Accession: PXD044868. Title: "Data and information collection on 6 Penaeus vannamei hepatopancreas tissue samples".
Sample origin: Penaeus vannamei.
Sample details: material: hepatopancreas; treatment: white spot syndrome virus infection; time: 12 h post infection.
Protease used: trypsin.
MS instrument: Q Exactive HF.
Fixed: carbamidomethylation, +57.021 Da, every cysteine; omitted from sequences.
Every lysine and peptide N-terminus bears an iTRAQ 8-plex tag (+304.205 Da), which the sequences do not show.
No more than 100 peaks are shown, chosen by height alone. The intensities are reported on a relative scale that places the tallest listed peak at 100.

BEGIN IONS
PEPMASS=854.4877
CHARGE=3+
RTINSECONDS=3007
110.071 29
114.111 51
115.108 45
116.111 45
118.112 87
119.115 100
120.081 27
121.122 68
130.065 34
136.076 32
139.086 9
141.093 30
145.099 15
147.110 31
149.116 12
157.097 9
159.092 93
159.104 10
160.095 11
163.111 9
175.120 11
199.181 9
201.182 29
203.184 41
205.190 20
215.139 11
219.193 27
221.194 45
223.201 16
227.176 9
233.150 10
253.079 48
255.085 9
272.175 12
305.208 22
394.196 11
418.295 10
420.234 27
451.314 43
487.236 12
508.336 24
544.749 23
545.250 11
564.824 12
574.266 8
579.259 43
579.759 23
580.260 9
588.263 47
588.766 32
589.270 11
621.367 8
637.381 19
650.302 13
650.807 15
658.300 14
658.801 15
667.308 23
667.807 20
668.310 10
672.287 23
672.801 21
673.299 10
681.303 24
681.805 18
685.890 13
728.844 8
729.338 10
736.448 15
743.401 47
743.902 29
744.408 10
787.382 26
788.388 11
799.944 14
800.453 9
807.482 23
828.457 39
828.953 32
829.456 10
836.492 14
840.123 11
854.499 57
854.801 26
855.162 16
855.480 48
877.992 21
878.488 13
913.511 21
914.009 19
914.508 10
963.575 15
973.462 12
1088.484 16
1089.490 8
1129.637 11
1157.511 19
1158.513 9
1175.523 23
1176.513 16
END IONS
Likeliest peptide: DFKELEDLGVAVEGK
Certainty: very high
Mods: only the fixed ones
Monoisotopic mass: 2560.4516 Da
Precursor error: -4.0 ppm
Matched intensity: 37%
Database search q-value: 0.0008
Organism: Penaeus vannamei
Observed mass: 2560.441 Da
Order not shown by the fragments: F2-E4
Peak identities:
ion	m/z
y1	451.314
y2	508.336
y3	637.381
y4	736.448
y5	807.482
y7	963.575
b1	420.234
b4(2+)	564.824
b5(2+)	621.367
b6(2+)	685.890
b7(2+)	743.401
b8(2+)	799.944
b9(2+)	828.457
b10(2+)	877.992
b11(2+)	913.511
reporter	114.111
reporter	115.108
reporter	116.111
reporter	118.112
reporter	119.115
reporter	121.122
b7(2+) isotope	743.902
b7(2+) 2nd isotope	744.408
b8(2+) isotope	800.453
b9(2+) isotope	828.953
b9(2+) 2nd isotope	829.456
b10(2+) isotope	878.488
b11(2+) isotope	914.009
b11(2+) 2nd isotope	914.508